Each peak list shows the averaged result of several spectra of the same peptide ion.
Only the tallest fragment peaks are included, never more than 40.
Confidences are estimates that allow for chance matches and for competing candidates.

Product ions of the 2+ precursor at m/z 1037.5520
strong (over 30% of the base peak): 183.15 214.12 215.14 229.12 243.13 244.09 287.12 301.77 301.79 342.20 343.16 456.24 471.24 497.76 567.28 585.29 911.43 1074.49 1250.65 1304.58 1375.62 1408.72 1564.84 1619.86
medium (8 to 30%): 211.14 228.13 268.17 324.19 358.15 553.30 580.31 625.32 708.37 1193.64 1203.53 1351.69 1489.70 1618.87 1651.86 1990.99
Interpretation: LDLNPIGTGPFQLQQYQK[Methyl]
Confidence: very strong, 99%
Could also be: -
Modifications: methylation on K18
Formula: C95H148N24O28
Explained intensity: 24%
Species: Escherichia coli
Explained peaks:
y(4) 580.31
y(5) +Q 708.37
y(9) 1193.64
y(10) +G 1250.65
y(11) +T 1351.69
y(12) +G 1408.72
b(2) +LD 229.12
b(3) +L 342.20
b(4) +N 456.24
b(5) +P 553.30
b(3)-H2O 324.19
int(PIG) 268.17
int(DLN) 343.16

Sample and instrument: Taxon: Escherichia coli. Which fragmentation method? HCD.